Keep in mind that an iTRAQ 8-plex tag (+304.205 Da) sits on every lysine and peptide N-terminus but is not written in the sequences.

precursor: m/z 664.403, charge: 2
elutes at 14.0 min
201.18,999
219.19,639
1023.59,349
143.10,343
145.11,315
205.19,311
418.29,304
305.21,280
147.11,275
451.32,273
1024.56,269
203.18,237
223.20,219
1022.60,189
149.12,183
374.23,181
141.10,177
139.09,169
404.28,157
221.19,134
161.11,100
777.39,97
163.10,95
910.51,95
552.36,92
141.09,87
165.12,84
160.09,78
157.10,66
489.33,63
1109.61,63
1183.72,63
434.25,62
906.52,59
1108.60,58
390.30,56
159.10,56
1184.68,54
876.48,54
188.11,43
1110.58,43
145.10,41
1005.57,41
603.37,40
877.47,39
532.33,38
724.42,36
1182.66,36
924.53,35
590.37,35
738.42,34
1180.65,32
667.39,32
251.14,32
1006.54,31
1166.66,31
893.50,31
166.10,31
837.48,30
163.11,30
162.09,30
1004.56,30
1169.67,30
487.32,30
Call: IATASEK (likely) or LATASEK (long shot)
The sequence fits with Ile and with Leu.
Precursor neutral mass: 1326.791 Da
Fragment matches, taking the likeliest candidate: cleaved tag = 305.21, a1 = 390.30, b1 = 418.29, y1 = 451.32, b2 = 489.33, b3 = 590.37, y3 = 667.39, y4 = 738.42, y6-NH3 = 893.50, y6 = 910.51

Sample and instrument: The specimen is from Acanthochromis polyacanthus. The protein sample was treated with trypsin for digestion. Source instrument: Q Exactive HF.